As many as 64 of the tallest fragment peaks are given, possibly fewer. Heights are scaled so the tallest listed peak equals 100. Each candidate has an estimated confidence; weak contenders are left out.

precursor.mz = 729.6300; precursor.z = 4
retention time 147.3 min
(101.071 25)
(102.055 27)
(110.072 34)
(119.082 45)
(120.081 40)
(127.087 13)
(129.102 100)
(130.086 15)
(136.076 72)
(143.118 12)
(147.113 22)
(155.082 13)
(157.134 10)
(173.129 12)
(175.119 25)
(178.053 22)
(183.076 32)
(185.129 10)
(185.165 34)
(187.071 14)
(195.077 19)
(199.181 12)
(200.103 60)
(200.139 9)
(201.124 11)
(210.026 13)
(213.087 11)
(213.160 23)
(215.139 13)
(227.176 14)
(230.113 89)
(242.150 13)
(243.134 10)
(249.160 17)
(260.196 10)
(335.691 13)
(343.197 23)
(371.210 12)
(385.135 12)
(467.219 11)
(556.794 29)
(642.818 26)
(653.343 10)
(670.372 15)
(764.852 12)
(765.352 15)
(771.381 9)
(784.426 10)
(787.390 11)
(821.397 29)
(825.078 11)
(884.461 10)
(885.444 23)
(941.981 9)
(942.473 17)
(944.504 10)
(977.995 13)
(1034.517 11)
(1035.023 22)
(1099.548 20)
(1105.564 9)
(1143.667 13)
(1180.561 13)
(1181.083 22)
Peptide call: TQLVLYENALKLEDGDIEEAPGAGGRR as its M+1 isotope
Conf.: very likely
Other contenders: none in contention
Protein: FH1/FH2 domain-containing protein 1 (FHOD1, Q9Y613) | Position in protein: 325-351 | Organism: Homo sapiens | Residues the ladder does not order: T1-Q2, Y6-E7, N8-A9, G15-D16, I17-E19, P21-G24, G25-R26
Fragment assignments:
175.119	y_1
130.086	y_3^3
670.372	y_7
335.691	y_7^2
371.210	y_8^2
556.794	y_11^2
642.818	y_13^2
467.219	y_14^3
764.852	y_15^2
821.397	y_16^2
885.444	y_17^2
941.981	y_18^2
1034.517	y_20^2
1180.561	y_22^2
787.390	y_22^3
825.078	y_23^3
230.113	b_2
343.197	b_3
653.343	y_7-17
213.087	b_2-17
101.071	imm(Q)
102.055	imm(E)
136.076	imm(Y)
765.352	y_15^2 13C
1035.023	y_20^2 13C

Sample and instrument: The sample derives from Homo sapiens. Sample details: material: peripheral blood mononuclear cells; treatment: inflammatory stimulation plus dexamethasone; extract: cytoplasmic proteins. The proteins underwent trypsin digestion. Fragmentation used: HCD.